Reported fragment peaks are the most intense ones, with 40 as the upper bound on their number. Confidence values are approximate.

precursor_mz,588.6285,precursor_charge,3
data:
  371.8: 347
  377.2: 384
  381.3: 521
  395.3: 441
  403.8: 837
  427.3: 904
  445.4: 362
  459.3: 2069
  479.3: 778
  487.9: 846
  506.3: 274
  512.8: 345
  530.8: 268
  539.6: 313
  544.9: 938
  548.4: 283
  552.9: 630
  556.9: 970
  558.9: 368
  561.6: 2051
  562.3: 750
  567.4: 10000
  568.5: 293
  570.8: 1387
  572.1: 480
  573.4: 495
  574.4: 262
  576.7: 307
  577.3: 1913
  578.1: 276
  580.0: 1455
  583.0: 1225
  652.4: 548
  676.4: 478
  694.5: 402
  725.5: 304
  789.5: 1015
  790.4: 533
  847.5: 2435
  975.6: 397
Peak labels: 377.2 y3; 395.3 b4++; 459.3 b5++; 487.9 b6++; 506.3 y4; 544.9 b7++; 556.9 y10++; 577.3 y5; 583.0 precursor-H2O+++; 652.4 b3; 676.4 y6; 694.5 b10++; 789.5 b4; 847.5 y8; 975.6 y9
Call: [TMT6plex]-QFM[Oxidation]HQGNVAETTR 0.99
Mass error: +0.7 ppm
Share of listed intensity explained: 37%
Protein match: Coiled-coil and C2 domain-containing protein 1B (CC2D1B, Q5T0F9)
Species: Homo sapiens
Residues whose order the peaks leave open: Q1-M3, T11-R13

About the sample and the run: Derived from Homo sapiens. Sample details: run type: fraction series; strain: Jurkat; material: cells; health: T-cell acute lymphoblastic leukemia cell line; time: 4 hours; tmt channels: vehicle (DMSO) x3, ALV1 1 µM, ALV2 1 µM; fraction: 22. Enzymatic digestion was performed using trypsin. The spectra come from Orbitrap Fusion Lumos, and fragmentation was by CID. MS2 resolution: low (0.5 m/z tolerance).